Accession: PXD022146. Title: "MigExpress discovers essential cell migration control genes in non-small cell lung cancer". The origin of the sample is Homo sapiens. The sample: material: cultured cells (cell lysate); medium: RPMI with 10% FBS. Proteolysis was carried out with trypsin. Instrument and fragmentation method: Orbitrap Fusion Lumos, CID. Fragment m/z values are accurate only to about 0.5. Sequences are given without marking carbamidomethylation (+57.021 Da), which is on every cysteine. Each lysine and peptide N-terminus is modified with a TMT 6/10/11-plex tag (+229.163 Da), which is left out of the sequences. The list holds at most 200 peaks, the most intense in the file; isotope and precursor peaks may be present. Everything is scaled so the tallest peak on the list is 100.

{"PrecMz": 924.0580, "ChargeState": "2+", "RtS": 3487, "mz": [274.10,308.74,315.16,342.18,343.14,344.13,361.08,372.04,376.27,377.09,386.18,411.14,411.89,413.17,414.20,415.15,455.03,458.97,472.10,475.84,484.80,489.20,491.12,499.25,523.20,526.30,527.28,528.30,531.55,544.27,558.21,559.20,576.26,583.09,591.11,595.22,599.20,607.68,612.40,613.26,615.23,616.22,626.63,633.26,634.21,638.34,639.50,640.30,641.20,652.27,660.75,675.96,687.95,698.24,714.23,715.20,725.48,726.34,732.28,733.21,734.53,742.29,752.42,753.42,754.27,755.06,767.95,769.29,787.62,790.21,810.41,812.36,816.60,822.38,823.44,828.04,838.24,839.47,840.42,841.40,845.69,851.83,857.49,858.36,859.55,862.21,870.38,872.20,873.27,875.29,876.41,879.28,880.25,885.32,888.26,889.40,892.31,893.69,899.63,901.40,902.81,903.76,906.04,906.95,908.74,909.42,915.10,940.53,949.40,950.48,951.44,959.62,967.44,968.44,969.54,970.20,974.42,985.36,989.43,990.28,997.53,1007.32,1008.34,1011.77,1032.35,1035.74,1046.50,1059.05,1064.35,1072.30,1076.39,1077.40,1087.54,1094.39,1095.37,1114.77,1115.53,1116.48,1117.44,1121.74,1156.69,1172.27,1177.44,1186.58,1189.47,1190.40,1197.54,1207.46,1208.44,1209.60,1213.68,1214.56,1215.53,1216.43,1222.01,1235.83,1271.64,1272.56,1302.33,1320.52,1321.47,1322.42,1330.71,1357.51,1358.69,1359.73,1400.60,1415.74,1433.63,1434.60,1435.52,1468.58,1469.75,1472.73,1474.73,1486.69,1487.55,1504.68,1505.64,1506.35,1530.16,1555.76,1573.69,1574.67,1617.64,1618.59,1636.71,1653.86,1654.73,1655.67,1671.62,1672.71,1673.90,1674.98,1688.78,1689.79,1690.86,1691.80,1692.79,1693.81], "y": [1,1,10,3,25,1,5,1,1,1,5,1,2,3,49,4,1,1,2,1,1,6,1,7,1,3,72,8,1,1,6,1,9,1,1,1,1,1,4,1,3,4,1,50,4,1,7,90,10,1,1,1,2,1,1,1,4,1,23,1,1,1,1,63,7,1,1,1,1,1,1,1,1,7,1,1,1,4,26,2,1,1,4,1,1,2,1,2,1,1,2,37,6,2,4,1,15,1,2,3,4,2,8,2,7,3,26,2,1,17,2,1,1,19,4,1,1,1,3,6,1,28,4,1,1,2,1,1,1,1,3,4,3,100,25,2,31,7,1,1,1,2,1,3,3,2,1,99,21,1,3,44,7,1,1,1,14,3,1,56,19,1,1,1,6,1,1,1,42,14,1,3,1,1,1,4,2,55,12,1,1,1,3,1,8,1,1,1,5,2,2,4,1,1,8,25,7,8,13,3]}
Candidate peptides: {"LALLLSQFVGSQSVR": "99%"}
PTMs: only the fixed ones | Formula: C81[13C]4H144N21[15N]O23 | Error: +7.3 ppm | Explained intensity: 83% | Bond coverage: 14 of 14 | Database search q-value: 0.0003 | Protein match: Nuclear pore complex protein Nup98-Nup96 (NUP98, P52948) | Residues: 1358-1372 | Order not fixed by the main ion series: none
Peak annotations:
ion	m/z
y10	1094.39
y11	1207.46
b4	640.30
b3	527.28
b5	753.42
y12	1320.52
y14	1504.68
y6	633.26
b2	414.20
b9	1214.56
y13	1433.63
y8	879.28
b8	1115.53
y9	1007.32
b6	840.42
precursor-H2O++	915.10
y10 isotope	1095.37
b1	343.14
y7	732.28
y11 isotope	1208.44
y12 isotope	1321.47
b7	968.44
b7-H2O	950.48
y13 isotope	1434.60
b10	1271.64
y14 isotope	1505.64
a1	315.16
b4 isotope	641.20
y5	576.26
b3 isotope	528.30
b5 isotope	754.27
b8 isotope	1116.48
b6-H2O	822.38
a3	499.25
b9 isotope	1215.53
y8 isotope	880.25
b11	1358.69
y5-H2O	558.21
y9-NH3	990.28
y4	489.20
b14-H2O	1654.73
a2	386.18
y3	361.08
b7 isotope	969.54
y9 isotope	1008.34
b14	1672.71
a4	612.40
y10-NH3	1077.40
b2 isotope	415.15
y6 isotope	634.21
a5	725.48
y6-NH3	616.22
b13	1573.69
y10-H2O	1076.39
y9-H2O	989.43
b10 isotope	1272.56
a8	1087.54
a9	1186.58
y11-H2O	1189.47
y6-H2O	615.23
b6 isotope	841.40
b14-H2O isotope	1655.67
y8-NH3	862.21
b13 isotope	1574.67
b11 isotope	1359.73
y7 isotope	733.21
b14 isotope	1673.90
y5-H2O isotope	559.20
b6-H2O isotope	823.44